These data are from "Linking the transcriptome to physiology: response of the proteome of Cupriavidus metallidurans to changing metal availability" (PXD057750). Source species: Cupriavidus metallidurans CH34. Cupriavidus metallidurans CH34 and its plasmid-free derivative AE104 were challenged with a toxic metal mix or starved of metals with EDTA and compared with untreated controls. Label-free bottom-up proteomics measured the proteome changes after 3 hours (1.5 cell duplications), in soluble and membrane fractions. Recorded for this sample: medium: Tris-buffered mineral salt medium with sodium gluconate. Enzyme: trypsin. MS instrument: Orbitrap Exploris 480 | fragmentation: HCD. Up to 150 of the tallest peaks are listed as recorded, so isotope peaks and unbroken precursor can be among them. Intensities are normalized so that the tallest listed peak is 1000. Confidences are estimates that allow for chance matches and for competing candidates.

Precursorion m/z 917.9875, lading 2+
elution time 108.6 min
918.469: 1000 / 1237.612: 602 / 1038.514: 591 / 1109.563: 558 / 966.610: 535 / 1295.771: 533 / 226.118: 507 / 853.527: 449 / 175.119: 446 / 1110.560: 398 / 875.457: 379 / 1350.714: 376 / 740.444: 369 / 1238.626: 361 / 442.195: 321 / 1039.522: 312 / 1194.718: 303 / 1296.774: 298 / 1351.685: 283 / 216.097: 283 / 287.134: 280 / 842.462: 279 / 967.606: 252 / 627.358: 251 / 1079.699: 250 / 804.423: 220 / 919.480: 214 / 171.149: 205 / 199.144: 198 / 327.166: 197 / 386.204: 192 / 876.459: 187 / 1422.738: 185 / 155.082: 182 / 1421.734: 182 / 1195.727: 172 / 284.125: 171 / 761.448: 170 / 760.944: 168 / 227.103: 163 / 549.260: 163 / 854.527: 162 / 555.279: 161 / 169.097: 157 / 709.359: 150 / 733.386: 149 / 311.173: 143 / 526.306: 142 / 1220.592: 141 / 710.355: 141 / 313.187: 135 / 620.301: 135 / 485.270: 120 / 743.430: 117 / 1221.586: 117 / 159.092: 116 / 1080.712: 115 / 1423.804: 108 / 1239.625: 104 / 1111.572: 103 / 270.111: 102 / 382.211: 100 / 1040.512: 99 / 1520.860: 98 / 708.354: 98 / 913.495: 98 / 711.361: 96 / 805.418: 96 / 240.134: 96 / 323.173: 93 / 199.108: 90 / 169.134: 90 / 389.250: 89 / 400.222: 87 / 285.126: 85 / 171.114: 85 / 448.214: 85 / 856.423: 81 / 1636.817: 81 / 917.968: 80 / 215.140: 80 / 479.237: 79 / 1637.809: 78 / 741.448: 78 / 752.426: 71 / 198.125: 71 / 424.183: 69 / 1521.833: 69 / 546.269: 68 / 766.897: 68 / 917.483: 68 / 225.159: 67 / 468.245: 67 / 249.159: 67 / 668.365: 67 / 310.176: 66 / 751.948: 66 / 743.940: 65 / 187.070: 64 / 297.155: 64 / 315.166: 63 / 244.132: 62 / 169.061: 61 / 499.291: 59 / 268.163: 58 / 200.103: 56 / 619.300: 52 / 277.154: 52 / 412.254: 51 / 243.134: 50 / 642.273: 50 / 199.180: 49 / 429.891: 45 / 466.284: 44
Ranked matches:
  VVSQALQAYAALATSADR (confidence 99%)
Chemical formula: C79H131N23O27
Calculated monoisotopic mass: 1833.9585 Da
Error: +1.1 ppm
Matched intensity: 39%
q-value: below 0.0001
Protein match: Dihydroxy-acid dehydratase (ilvD, Q1LEH9)
Observed mass: 1833.960 Da
Matched peaks:
175.12: y1
448.21: y4
549.26: y5
620.30: y6
733.39: y7
804.42: y8
875.46: y9
1038.51: y10
1109.56: y11
555.28: y11++
1237.61: y12
619.30: y12++
1350.71: y13
1421.73: y14
1636.82: y16
199.14: b2
485.27: b5
546.27: y11-H2O++
1220.59: y12-NH3
766.90: y15-NH3++
268.16: b3-H2O
468.25: b5-NH3
171.15: a2
287.13: internal SQA
297.16: internal VSQ-H2O
313.19: internal QAL
315.17: internal VSQ
386.20: internal VSQA
876.46: y9 isotope
1039.52: y10 isotope
1110.56: y11 isotope
1111.57: y11 2nd isotope
1221.59: y12-NH3 isotope
1238.63: y12 isotope
1239.63: y12 2nd isotope
1422.74: y14 isotope
1637.81: y16 isotope